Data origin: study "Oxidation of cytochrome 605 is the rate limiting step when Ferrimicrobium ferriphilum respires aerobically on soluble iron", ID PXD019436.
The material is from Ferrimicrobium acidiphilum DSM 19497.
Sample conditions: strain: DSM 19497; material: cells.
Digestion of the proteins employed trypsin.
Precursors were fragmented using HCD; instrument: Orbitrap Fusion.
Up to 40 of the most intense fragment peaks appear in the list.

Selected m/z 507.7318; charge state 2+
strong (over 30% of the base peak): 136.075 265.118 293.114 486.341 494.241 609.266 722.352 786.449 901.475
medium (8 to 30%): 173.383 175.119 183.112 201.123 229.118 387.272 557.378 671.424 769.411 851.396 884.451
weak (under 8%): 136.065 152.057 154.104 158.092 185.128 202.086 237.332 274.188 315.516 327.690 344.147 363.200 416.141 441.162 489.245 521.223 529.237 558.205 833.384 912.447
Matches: {"YQ[Deamidated]LDMSTR": "99%"}
Modifications: deamidation on Q2; Monoisotopic mass: 1013.4488 Da; Matched intensity: 55%; Cleavages seen: 6 of 7; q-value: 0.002; Measured neutral mass: 1013.449 Da
Fragment ions: 136.08: imm. Y, 158.09: y(1)-17, 175.12: y(1), 201.12: internal-LD-28, 229.12: internal-LD, 265.12: a(2), 293.11: b(2), 363.20: y(3), 494.24: y(4), 521.22: b(4), 609.27: y(5), 722.35: y(6), 833.38: y(7)-18, 851.40: y(7)